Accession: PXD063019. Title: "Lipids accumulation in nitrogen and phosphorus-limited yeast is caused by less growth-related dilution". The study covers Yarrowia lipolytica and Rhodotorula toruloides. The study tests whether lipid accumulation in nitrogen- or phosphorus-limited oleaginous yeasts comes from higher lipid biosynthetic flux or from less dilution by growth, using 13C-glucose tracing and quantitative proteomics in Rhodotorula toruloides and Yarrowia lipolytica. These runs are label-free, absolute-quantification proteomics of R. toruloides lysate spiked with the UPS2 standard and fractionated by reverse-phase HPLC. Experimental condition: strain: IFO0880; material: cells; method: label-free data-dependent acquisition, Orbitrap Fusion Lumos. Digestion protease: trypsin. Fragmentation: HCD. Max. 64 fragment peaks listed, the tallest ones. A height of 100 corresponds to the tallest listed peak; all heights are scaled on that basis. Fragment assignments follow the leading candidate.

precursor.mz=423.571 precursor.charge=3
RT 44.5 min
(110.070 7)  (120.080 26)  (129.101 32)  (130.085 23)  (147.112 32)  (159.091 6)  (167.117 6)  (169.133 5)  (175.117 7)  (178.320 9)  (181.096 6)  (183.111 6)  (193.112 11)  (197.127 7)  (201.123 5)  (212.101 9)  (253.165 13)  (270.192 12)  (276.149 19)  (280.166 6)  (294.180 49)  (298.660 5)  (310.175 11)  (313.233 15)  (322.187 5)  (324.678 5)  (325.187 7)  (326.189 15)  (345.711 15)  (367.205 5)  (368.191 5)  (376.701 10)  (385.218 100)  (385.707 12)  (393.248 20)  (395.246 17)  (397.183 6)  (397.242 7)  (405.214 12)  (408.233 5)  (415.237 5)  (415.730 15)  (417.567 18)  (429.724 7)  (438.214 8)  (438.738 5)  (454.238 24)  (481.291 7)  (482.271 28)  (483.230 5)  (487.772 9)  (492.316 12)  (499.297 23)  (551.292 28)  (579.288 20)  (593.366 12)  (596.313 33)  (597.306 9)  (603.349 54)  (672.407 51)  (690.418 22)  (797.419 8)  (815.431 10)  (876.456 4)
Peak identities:
| m/z | ion |
|---|---|
| 147.112 | y1 |
| 294.180 | y2 |
| 393.248 | y3 |
| 197.127 | y3²⁺ |
| 492.316 | y4 |
| 593.366 | y5 |
| 690.418 | y6 |
| 345.711 | y6²⁺ |
| 270.192 | b2 |
| 385.218 | b3 |
| 193.112 | b3²⁺ |
| 482.271 | b4 |
| 579.288 | b5 |
| 876.456 | b8 |
| 129.101 | y1-H2O |
| 130.085 | y1-NH3 |
| 672.407 | y6-H2O |
| 385.707 | y7-NH3²⁺ |
| 253.165 | b2-NH3 |
| 367.205 | b3-H2O |
| 368.191 | b3-NH3 |
| 429.724 | b8-H2O²⁺ |
| 551.292 | a5 |
| 417.567 | precursor-H2O³⁺ |
| 183.111 | TV-H2O internal |
| 201.123 | TV internal |
| 397.242 | PTVV internal |
| 120.080 | imm. F |
Likeliest peptide: LRDPN[Ammonia-loss]PTVVFK
Chance of being right: 75%
Alternatives: anything else [25%]
Neutral mass: 1267.691 Da